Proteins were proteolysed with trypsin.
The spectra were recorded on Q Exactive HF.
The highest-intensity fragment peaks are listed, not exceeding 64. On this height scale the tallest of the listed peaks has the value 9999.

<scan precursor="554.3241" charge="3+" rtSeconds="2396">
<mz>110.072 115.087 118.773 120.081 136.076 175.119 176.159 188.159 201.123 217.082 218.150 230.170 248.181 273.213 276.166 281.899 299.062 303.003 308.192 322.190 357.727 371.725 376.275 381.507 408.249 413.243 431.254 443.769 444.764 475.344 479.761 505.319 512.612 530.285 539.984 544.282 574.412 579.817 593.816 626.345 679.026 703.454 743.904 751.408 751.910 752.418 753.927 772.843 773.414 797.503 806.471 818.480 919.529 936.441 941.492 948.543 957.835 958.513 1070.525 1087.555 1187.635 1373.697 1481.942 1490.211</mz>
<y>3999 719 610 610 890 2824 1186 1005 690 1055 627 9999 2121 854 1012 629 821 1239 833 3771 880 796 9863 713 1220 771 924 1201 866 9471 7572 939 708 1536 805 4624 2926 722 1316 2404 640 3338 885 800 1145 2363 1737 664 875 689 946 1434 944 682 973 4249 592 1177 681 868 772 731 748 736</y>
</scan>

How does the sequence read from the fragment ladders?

The neutral mass calculated from the precursor m/z 554.3241 and charge 3+ is 1659.950 Da.

y ladder, starting at 19.018 for water plus a proton, read from the C-terminus:
y1 376.275: +357.257 = K(+229.16)
y2 475.344: +99.069 = V
y3 574.412: +99.068 = V
y4 703.454: +129.042 = E
y5 818.480: +115.026 = D
y6 919.529: +101.049 = T
Remaining mass between the last y ion and MH+: 741.43 = a gap, not read here

From the N-terminus, the b series, with one proton (1.007) as its origin:
b ion 958.513: +957.506 = a gap, not read here
b ion 1087.555: +129.042 = E
Delta mass, final b ion to full peptide (MH+ minus water): 555.39 = a gap, not read here

From these steps alone: [gap 741.43]TDEVVK(tmt).

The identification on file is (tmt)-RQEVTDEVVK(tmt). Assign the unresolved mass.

- (tmt)-RQEV: calculated 741.434, observed 741.43
The whole peptide comes to 1659.956 Da, against 1659.950 measured.

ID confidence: 99%
Peak assignments: 376.275: y1, 475.344: y2, 574.412: y3, 703.454: y4, 818.480: y5, 919.529: y6, 322.190: b3++, 371.725: b4++, 958.513: b6, 479.761: b6++, 1087.555: b7, 544.282: b7++, 593.816: b8++, 626.345: b3-NH3, 413.243: b5-H2O++, 941.492: b6-NH3, 1070.525: b7-NH3, 201.123: VT internal, 217.082: TD internal, 230.170: tag ion